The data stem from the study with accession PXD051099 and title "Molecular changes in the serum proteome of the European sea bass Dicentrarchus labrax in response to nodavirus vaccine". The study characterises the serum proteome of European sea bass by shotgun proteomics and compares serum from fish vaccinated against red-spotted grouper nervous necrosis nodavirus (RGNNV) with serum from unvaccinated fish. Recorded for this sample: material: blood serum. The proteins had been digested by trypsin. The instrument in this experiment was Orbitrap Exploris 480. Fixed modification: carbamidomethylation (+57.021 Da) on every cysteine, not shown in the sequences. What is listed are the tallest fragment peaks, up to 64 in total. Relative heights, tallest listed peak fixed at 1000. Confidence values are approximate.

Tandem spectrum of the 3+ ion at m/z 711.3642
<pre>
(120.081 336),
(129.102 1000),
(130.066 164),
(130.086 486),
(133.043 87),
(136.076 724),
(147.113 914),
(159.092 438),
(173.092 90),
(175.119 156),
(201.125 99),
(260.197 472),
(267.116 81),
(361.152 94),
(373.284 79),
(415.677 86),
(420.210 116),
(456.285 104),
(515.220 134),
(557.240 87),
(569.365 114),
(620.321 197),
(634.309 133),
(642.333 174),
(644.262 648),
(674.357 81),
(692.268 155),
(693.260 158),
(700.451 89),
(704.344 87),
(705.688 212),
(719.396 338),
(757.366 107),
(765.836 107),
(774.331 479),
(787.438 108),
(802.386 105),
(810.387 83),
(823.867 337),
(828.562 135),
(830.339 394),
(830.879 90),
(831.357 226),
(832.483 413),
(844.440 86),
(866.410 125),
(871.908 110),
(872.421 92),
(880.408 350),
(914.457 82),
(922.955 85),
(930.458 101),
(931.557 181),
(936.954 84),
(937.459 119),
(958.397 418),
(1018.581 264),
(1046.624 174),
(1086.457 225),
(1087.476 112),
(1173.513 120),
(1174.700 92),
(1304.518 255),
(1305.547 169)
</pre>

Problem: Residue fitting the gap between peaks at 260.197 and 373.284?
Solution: Observed difference: 113.087. Matching residue: leucine or isoleucine (L/I). Residue mass: 113.084.

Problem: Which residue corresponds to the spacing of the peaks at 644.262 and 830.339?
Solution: That is a gap of 186.077, so it matches tryptophan (W) (residue mass 186.079).

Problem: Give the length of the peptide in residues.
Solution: 17 residues long.

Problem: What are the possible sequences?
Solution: RDNEEWQQSMKDVLIIK (99%)

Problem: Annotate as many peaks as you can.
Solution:
y1 +K: 147.113
y2 +I: 260.197
y3 +I: 373.284
y6 +DVL: 700.451
y7 +K: 828.562
y9 +SM: 1046.624
y10 +Q: 1174.700
b4: 515.220
b5 +E: 644.262
b6 +W: 830.339
b6++: 415.677
b7 +Q: 958.397
b8 +Q: 1086.457
b9 +S: 1173.513
b10 +M: 1304.518
b12++ +KD: 774.331
b13++ +V: 823.867
b14++ +L: 880.408
b15++ +I: 936.954
y1-H2O: 129.102
y1-NH3: 130.086
b14-NH3++: 871.908
p-NH3+++: 705.688
internal-KDVL: 456.285
Imm-W: 159.092
b15++ M+1: 937.459

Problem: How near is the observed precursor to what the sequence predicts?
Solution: -1.1 ppm, based on a calculated m/z of 711.3650.